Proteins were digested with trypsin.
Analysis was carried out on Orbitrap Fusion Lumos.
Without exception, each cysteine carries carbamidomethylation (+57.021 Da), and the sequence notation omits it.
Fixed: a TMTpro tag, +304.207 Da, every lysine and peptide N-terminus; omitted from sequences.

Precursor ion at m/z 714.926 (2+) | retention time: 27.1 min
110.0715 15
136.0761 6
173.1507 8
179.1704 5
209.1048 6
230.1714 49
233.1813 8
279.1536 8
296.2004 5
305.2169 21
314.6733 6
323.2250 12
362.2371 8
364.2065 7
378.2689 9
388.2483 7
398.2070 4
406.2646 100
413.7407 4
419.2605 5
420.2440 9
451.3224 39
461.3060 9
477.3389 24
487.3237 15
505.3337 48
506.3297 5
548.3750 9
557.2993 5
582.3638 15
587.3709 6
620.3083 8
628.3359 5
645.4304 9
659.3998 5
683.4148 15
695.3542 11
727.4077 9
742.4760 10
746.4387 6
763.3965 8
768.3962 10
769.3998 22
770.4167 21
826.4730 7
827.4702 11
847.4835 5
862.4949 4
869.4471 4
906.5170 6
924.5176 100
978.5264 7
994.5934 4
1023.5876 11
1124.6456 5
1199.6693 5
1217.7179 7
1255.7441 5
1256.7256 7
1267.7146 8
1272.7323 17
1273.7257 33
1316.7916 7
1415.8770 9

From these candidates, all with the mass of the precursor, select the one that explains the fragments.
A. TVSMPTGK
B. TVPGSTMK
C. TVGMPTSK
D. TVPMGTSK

TVPGSTMK, option B. Ion matches (b and y): 6 for A, 12 for B, 6 for C and 7 for D.

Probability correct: 0.99
What each peak is: 305.22 is intact tag | 378.27 is a1 | 406.26 is b1 | 451.32 is y1 | 477.34 is a2 | 487.32 is b2-H2O | 505.33 is b2 | 582.36 is y2 | 659.40 is b4 | 683.41 is y3 | 746.44 is b5 | 827.47 is y5 | 847.48 is b6 | 906.52 is y6-H2O | 924.52 is y6 | 978.53 is b7 | 1023.59 is y7